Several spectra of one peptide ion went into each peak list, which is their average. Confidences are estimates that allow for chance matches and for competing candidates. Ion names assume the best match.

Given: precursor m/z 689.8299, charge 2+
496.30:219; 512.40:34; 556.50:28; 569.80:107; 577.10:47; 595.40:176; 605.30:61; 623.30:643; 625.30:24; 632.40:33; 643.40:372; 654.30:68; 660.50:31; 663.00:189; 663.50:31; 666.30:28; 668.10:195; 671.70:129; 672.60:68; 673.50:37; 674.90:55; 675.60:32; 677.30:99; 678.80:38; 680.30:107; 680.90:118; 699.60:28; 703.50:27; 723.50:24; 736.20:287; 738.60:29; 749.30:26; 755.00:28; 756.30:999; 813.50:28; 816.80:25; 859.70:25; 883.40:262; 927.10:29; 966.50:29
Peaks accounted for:
  496.30 y_4
  643.40 y_5
  756.30 y_6
  966.50 y_8
  569.80 y_10++
  623.30 b_6
  736.20 b_7
  883.40 b_8
  605.30 b_6-H2O
  680.90 parent-H2O++
Best match: E[-18.0106]EDGPILFDFSK [almost certain, 99%]
Modifications: cyclisation to pyroglutamate on E1; Elemental formula: C64H91N13O21; Organism: Schizosaccharomyces pombe

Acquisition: The sample was obtained from Schizosaccharomyces pombe. Tandem mass spectra were obtained by CID. Fragment tolerance: 0.5 m/z.